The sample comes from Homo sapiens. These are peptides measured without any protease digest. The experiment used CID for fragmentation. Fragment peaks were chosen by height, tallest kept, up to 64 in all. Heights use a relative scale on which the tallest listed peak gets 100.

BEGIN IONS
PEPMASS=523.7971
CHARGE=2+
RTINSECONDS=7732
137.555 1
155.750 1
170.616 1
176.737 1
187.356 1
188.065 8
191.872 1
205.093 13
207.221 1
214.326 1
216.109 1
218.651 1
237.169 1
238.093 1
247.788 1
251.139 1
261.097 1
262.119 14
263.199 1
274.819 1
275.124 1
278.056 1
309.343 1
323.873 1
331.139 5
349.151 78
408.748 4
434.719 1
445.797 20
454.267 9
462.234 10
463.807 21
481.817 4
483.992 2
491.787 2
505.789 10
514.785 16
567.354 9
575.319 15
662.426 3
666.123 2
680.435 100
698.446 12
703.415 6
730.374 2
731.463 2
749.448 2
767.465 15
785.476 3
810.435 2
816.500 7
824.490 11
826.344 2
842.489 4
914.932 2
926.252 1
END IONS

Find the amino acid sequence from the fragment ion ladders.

The 2+ precursor ion, m/z 523.7971, has neutral mass 1045.580 Da.

The y series is read from the C-terminus and starts from water plus a proton (19.018):
y2 262.119: +243.101 = a gap, perhaps D + Q, or E + N, or G + W
y3 349.151: +87.032 = S
y4 462.234: +113.083 = L/I
y5 575.319: +113.085 = L/I
y6 703.415: +128.096 = K
y7 816.500: +113.085 = L/I
From the final y ion to the whole peptide (MH+): 230.09 = a gap, perhaps E + T

Here is the b series, read from the N-terminus and starting from a proton (1.007):
b(n) 698.446: +697.439 = a stretch of undetermined residues
b(n) 785.476: +87.030 = S
b(n) 842.489: +57.013 = G
Final b -> MH+ less water: 186.09 = W

Combined: [230.09 Da]LKLLSGW. These steps give only the mass of each gap. Read L as L or I.

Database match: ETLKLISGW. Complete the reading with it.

230.09 = ET (calculated 230.090)
The peptide's calculated mass is 1045.581 Da.

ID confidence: secure
Fragment annotation: 262.119 -> y(2); 331.139 -> y(3)-H2O; 349.151 -> y(3); 408.748 -> y(7) 2+; 454.267 -> b(4)-H2O; 462.234 -> y(4); 567.354 -> b(5)-H2O; 575.319 -> y(5); 680.435 -> b(6)-H2O; 698.446 -> b(6); 703.415 -> y(6); 767.465 -> b(7)-H2O; 785.476 -> b(7); 816.500 -> y(7); 824.490 -> b(8)-H2O; 842.489 -> b(8)